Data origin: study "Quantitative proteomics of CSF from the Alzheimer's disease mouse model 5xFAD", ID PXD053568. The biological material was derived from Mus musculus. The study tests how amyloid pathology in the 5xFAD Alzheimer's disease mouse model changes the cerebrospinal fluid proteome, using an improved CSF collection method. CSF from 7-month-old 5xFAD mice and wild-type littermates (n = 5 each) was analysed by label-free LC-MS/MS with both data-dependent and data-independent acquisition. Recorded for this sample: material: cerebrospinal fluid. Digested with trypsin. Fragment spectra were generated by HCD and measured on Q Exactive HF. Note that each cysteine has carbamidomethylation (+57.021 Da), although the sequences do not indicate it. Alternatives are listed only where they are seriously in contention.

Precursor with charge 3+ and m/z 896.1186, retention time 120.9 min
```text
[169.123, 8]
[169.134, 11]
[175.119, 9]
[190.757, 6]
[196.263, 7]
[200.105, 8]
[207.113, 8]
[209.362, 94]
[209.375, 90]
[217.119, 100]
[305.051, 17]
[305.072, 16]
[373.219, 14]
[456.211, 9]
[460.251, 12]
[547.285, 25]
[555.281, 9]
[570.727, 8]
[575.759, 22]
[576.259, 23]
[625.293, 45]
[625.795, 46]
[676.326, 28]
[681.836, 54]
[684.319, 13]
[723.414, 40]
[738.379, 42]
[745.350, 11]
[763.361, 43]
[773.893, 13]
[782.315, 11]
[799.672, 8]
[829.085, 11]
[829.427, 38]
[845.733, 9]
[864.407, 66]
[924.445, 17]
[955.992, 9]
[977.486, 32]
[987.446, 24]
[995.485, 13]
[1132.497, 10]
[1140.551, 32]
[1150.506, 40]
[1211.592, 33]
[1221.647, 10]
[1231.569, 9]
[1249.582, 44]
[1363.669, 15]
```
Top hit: APSAEVEMTAYVLLAYLTSESSRPT [firm, 99%]
Theoretical neutral mass: 2685.3207 Da
Precursor error: +4.9 ppm
Bond coverage: 16 of 24
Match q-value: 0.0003
Residues whose order the peaks leave open: A1-E5, M8-A10, P24-T25
Peak labels:
217.119 → y2
373.219 → y3
460.251 → y4
547.285 → y5
676.326 → y6
763.361 → y7
864.407 → y8
977.486 → y9
1140.551 → y10
1211.592 → y11
456.211 → b5
555.281 → b6
684.319 → b7
987.446 → b10
1150.506 → b11
1249.582 → b12
745.350 → y7-H2O
1132.497 → b11-H2O
1231.569 → b12-H2O